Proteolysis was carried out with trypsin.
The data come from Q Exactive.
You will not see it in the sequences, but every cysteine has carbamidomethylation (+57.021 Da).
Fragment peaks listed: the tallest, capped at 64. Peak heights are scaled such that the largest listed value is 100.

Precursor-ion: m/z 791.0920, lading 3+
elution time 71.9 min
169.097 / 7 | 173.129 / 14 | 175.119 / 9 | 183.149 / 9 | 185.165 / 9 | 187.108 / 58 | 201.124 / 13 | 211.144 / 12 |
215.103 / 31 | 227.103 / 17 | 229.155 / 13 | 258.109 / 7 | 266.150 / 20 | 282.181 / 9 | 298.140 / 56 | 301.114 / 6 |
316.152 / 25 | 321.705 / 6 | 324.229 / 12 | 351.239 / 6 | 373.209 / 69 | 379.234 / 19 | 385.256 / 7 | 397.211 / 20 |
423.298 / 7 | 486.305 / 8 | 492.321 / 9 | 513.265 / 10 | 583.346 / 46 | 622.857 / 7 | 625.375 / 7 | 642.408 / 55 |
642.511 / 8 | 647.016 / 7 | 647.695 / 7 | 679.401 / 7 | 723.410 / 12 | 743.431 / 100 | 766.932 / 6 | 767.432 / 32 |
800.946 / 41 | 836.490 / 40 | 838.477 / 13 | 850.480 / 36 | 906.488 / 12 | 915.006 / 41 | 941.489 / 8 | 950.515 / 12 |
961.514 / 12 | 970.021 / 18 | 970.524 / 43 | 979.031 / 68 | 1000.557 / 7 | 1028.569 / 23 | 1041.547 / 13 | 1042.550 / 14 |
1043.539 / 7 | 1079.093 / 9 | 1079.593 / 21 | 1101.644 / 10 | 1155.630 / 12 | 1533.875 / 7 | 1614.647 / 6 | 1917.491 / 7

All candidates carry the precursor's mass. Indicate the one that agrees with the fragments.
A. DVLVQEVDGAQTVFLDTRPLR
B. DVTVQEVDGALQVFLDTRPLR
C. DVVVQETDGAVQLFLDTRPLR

Option: B; peptide: DVTVQEVDGALQVFLDTRPLR. b and y ion matches: 7 for A, 16 for B and 10 for C.

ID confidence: confident, 99%
Marked peaks: internal-VT-CO 173.129, y1 175.119, internal-PL-CO 183.149, a2 187.108, internal-VT 201.124, internal-PL 211.144, b2 215.103, internal-QE 258.109, b3-H2O 298.140, b3 316.152, y5²⁺ 321.705, y3 385.256, b4-H2O 397.211, y10²⁺ 622.857, y5-NH3 625.375, y5 642.408, y11²⁺ 679.401, y13²⁺ 743.431, y14²⁺ 800.946, y15²⁺ 850.480, y16-NH3²⁺ 906.488, y16²⁺ 915.006, y17-H2O²⁺ 970.021, y17-NH3²⁺ 970.524, y17²⁺ 979.031, y8-NH3 1000.557, y18²⁺ 1028.569, b19²⁺ 1042.550, y19²⁺ 1079.093, y19²⁺ isotope 1079.593